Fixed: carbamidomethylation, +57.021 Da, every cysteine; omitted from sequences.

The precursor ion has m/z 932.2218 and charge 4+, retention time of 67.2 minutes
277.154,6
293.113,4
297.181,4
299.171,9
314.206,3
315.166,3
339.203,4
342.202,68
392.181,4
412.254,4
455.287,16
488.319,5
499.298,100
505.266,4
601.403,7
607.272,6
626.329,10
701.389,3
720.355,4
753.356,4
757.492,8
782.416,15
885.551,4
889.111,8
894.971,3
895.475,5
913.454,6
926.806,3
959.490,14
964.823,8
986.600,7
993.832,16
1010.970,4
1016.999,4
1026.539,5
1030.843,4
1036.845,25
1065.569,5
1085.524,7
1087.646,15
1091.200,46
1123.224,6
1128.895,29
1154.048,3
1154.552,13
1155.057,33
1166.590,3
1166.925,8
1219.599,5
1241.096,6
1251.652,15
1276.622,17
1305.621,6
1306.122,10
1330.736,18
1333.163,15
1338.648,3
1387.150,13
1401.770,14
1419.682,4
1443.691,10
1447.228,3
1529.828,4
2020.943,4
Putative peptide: DLILYESNIINEYIDERFPHPQLMPADPVQR (prob. 99%)
Modified residues: none
Theoretical neutral mass: 3724.8559 Da
Precursor mass error: +0.6 ppm
Matched intensity: 65%
Cleavages seen: 18 of 30
From protein: Glutathione S-transferase (sspA, Q0K6A8)
Residues: 57-87
Taxon: Cupriavidus necator
Marked peaks:
499.298,y4
782.416,y7
913.454,y8
1026.539,y9
1251.652,y11
626.329,y11++
894.971,y15++
959.490,y16++
1016.999,y17++
1219.599,y20++
1276.622,y21++
1333.163,y22++
889.111,y22+++
926.806,y23+++
964.823,y24+++
993.832,y25+++
1036.845,y26+++
1091.200,y27+++
1128.895,y28+++
1166.590,y29+++
342.202,b3
455.287,b4
314.206,a3
277.154,internal LY
293.113,internal YE
315.166,internal SNI
339.203,internal PQL
392.181,internal YID
895.475,y15++ M+1
1166.925,y29+++ M+1

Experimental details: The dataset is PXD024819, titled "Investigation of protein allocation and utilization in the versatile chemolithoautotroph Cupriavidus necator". Origin (species): Cupriavidus necator H16. Sample details: strain: H16 (DSM 428); genome: GCA_000009285.2; material: whole cells; setting: chemostat steady state; medium: minimal medium, ammonium limitation (fructose carbon source); dilution rate: 0.25 per hour. Digestion enzyme: trypsin. For these measurements the instrument was Q Exactive HF and fragmentation was done by HCD.